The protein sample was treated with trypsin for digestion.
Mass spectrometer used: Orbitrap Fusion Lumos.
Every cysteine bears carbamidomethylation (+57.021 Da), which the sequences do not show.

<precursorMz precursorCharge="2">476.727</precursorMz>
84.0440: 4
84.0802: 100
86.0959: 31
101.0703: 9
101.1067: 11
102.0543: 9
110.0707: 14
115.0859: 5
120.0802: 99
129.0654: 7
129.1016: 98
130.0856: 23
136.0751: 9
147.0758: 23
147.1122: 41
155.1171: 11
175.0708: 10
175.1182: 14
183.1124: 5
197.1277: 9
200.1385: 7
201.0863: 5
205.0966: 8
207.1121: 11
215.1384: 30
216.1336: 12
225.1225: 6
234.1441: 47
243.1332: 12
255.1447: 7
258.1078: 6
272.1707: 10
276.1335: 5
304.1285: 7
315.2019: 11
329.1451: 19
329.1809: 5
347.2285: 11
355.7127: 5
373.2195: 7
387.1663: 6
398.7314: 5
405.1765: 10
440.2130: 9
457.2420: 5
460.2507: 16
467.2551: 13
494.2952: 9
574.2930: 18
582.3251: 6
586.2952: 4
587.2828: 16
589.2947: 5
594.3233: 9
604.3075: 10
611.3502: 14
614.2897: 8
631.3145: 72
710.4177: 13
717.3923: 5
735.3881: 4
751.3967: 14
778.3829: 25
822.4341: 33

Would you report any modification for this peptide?
None to report.

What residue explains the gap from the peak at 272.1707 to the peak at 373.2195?
Difference 101.0488, in line with threonine (T) (residue mass 101.0477).

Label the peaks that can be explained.
mz,ion
175.1182,y1
272.1707,y2
373.2195,y3
460.2507,y4
574.2930,y5
631.3145,y6
778.3829,y7
175.0708,b2
255.1447,y2-NH3
614.2897,y6-NH3
304.1285,b3-H2O
147.0758,a2
120.0802,F immonium

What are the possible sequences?
1) SSFGNSTPR (confidence 99%)
Likely co-fragmented peptide: KAEQFISK, charge 2, m/z 475.77; its peaks: y1 147.1122, b2 200.1385, y2 234.1441, b3 329.1809, y3 347.2285, b4 457.2420, y4 494.2952, b5 604.3075, b6 717.3923, y6 751.3967, y7 822.4341